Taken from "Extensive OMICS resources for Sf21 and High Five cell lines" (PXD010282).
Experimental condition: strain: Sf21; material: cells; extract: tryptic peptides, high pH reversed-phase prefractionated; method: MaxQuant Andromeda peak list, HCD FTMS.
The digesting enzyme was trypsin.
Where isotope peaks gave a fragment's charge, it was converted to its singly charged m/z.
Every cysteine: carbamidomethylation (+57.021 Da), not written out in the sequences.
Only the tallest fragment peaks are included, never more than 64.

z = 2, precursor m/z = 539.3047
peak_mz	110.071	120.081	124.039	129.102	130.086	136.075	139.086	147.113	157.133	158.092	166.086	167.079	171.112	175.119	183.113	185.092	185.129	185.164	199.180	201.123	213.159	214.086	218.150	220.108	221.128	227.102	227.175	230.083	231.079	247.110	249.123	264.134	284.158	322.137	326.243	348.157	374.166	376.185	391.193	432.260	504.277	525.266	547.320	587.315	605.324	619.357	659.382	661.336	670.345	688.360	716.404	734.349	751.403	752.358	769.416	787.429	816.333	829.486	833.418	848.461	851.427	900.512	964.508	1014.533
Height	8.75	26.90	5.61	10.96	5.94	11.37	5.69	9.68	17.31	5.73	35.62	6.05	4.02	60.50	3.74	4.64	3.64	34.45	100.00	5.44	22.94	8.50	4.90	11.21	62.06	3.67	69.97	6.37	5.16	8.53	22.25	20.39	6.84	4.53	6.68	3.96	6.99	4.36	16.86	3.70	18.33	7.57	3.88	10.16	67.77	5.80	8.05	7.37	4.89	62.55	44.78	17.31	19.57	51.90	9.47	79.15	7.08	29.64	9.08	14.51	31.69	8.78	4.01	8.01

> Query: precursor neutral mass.
1076.595 Da, obtained as 2 × (m/z − 1.00728).

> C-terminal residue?
It is arginine (R).

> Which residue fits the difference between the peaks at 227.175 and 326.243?
Gap 99.068: valine (V), residue mass 99.068.

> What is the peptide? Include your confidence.
- LLVM[Oxidation]TITDR (99%)

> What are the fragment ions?
199.180 a2
787.429 y7-64
227.175 b2
605.324 y5
688.360 y6-64
175.119 y1
752.358 y6
851.427 y7
504.277 y4
734.349 y6-18
391.193 y3
587.315 y5-18
833.418 y7-18
900.512 y8-64
374.166 y3-17
326.243 b3
158.092 y1-17
964.508 y8
348.157 int(VM[Oxidation]T)

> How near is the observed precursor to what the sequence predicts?
Referenced to the computed m/z of 539.3023, the error is +4.5 ppm.

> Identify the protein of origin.
Ankyrin-3 isoform X1 (LOC118280717, A0A9R0DXM4, Spodoptera frugiperda), residues 1254 to 1262 (other genes whose proteins hold it: 1).

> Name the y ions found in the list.
y1, y3, y4, y5, y6, y7 and y8.